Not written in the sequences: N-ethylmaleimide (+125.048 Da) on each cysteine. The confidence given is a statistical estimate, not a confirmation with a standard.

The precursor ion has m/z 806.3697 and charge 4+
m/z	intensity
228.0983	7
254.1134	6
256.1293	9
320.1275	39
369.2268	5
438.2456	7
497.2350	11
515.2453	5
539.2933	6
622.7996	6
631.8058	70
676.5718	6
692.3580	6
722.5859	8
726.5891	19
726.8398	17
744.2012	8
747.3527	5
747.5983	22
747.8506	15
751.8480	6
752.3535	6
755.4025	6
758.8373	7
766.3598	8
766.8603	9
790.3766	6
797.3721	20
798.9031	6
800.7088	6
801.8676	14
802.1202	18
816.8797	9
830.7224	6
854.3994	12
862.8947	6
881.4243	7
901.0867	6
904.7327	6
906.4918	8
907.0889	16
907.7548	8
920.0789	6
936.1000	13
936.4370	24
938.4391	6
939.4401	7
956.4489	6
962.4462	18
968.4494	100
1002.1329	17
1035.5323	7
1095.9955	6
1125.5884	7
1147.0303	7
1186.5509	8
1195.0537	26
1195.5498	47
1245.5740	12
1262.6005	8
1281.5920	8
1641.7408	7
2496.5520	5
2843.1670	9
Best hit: M(ox)ATPSSAATPTWEDKTPGDHRWDETPGHK [99%]
Theoretical neutral mass: 3221.4472 Da
Precursor error: +0.8 ppm
Share of listed intensity explained: 65%
Cleavages seen: 14 of 28
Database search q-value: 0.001
Annotated peaks:
b3-CH4SO+	256.1293
b3+	320.1275
y4+	438.2456
int. PSSAAT	515.2453
y5+	539.2933
y10-H2O++	622.7996
y10++	631.8058
y26++++	726.5891
y26++++ 13C	726.8398
y27++++	751.8480
y13++	766.3598
y13++ 13C	766.8603
precursor-H2O++++	801.8676
precursor-NH3++++	802.1202
y14++	816.8797
y21+++	830.7224
y22+++	854.3994
y24+++	907.0889
y25+++	936.1000
y25+++ 13C	936.4370
y16++	938.4391
y26+++	968.4494
y27+++	1002.1329
y18++	1095.9955
y20++	1195.0537
y20++ 13C	1195.5498
y21++	1245.5740
y10+	1262.6005

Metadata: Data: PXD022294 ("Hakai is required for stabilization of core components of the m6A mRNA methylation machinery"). Species: Drosophila melanogaster. Sample conditions: strain: S2R+; material: cells; genotype: control knockdown (lacZ dsRNA). enzyme=trypsin. The mass spectrometer used was Q Exactive Plus, with HCD as the fragmentation method.